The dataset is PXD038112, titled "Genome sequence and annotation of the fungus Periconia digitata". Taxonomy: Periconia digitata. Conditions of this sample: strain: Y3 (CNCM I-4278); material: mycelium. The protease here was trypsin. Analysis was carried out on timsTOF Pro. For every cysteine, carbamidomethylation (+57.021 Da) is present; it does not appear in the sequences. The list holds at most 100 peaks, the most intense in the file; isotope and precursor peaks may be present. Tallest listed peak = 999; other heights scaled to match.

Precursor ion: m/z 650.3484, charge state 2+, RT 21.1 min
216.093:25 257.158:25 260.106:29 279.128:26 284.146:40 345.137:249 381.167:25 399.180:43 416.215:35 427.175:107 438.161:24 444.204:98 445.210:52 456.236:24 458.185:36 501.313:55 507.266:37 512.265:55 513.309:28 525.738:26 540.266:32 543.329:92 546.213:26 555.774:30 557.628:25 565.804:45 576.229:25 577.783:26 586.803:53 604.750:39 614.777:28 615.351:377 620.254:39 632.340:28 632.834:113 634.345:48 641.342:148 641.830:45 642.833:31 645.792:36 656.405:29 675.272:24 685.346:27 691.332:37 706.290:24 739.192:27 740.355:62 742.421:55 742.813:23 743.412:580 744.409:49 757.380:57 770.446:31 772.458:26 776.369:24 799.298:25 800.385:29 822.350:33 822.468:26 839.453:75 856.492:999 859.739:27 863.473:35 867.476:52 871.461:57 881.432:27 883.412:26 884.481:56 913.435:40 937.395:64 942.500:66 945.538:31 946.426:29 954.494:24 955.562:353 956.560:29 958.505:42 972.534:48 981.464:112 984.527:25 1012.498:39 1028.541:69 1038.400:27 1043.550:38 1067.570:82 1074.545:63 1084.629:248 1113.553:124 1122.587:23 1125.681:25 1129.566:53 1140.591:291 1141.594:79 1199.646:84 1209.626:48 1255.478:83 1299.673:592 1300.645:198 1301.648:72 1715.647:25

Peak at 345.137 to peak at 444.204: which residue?
For a gap of 99.067, the match is valine (V), with residue mass 99.068.

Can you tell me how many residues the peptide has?
It contains 11 residues.

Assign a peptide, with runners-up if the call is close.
{"TNEVLQNNVLR": 0.99}

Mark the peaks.
  501.313 y4+
  615.351 y5+
  743.412 y6+
  856.492 y7+
  955.562 y8+
  216.093 b2+
  345.137 b3+
  444.204 b4+
  685.346 b6+
  913.435 b8+
  1012.498 b9+
  839.453 y7-NH3+
  1067.570 y9-NH3+
  427.175 b4-NH3+
  540.266 b5-NH3+
  641.342 prec-H2O++
  641.830 prec-NH3++
  445.210 b4+ iso1
  744.409 y6+ iso1
  956.560 y8+ iso1